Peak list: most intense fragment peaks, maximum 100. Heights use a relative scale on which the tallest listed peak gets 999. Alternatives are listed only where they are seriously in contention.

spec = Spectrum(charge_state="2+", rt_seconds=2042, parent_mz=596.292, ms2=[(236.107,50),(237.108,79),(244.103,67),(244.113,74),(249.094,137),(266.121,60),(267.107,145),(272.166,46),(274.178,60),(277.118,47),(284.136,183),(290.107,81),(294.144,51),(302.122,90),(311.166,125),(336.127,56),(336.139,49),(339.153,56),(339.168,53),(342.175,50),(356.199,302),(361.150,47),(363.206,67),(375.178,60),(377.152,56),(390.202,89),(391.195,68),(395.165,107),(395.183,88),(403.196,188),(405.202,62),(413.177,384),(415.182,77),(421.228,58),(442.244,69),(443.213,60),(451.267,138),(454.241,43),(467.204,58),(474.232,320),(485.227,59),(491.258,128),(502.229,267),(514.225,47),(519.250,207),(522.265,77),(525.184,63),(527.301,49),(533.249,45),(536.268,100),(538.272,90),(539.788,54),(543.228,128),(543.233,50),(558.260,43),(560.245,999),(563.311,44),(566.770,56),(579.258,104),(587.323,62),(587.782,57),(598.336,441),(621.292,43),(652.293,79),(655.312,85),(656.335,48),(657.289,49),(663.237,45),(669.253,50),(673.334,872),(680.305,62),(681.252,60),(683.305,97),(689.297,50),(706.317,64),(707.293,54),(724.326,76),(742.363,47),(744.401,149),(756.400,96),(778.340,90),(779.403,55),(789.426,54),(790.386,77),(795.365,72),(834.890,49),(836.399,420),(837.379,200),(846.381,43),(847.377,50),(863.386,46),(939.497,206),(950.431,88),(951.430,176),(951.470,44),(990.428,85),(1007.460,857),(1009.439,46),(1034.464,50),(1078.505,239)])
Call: LAGNYLFEQH
Confidence in the match: 0.99
Matched intensity: 49%
Backbone bonds with an ion: 8 of 9
From protein: TonB-dependent outer membrane receptor ChvT (chvT, A0A0H3CCA6)
Termini: one end was not made by the enzyme
Order taken from the database: Q9-H10
Annotation: y2-NH3 (267.107), internal FE (277.118), y2 (284.136), b4-NH3 (339.168), b4 (356.199), internal LFE (390.202), internal NYL (391.195), y3-H2O (395.165), y3 (413.177), y7-NH3²⁺ (467.204), a5 (491.258), b5-NH3 (502.229), b5 (519.250), y4-NH3 (543.228), y4 (560.245), prec-NH3²⁺ (587.782), y5-H2O (655.312), y5 (673.334), b7 (779.403), y6 (836.399), y7 (950.431), y8-NH3 (990.428), y8 (1007.460), y9 (1078.505)

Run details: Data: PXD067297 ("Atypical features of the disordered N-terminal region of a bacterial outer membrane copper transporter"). The sample was sourced from Caulobacter vibrioides NA1000. Sample details: strain: NA1000; medium: PYE. Proteolytic enzyme: trypsin. Spectra from timsTOF Pro.